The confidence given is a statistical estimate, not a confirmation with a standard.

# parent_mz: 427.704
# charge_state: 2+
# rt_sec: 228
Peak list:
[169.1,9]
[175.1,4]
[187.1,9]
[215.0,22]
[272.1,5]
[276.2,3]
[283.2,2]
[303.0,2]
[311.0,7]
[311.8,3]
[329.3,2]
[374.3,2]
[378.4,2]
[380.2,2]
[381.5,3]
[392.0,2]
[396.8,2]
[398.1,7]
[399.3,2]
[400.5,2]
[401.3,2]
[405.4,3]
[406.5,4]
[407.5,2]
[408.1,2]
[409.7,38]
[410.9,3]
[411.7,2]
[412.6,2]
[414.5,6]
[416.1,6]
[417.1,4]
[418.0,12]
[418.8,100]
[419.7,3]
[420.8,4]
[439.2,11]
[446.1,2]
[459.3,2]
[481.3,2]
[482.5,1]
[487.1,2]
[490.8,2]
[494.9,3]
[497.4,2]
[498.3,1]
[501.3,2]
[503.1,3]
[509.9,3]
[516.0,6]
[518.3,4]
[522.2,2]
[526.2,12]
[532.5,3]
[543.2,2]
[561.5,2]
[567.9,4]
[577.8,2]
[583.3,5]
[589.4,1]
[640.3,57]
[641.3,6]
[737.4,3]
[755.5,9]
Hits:
1. VDGGSYTR (secure, 99%)
Modifications: none | Elemental formula: C35H55N11O14 | Monoisotopic mass: 853.3930 Da | Explained intensity: 58% | Bond coverage: 7 of 7 | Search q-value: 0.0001 | Protein: CCHC-type domain-containing protein (28H13.350, Q586W3) | Residues: 506-513 | Taxon: Trypanosoma brucei | Stretches of unproven order: none
Fragment assignments: 175.1: y1 | 276.2: y2 | 439.2: y3 | 526.2: y4 | 583.3: y5 | 640.3: y6 | 755.5: y7 | 215.0: b2 | 272.1: b3 | 398.1: b5-H2O | 187.1: a2 | 418.8: precursor-H2O++ | 399.3: b5-H2O isotope | 641.3: y6 isotope

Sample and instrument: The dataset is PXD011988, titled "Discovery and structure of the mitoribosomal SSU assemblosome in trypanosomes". Sample from Trypanosoma brucei brucei TREU927. The peptides come from proteins digested with trypsin. MS instrument: LTQ Orbitrap Elite. The fragment scans are low resolution (about ±0.5 m/z).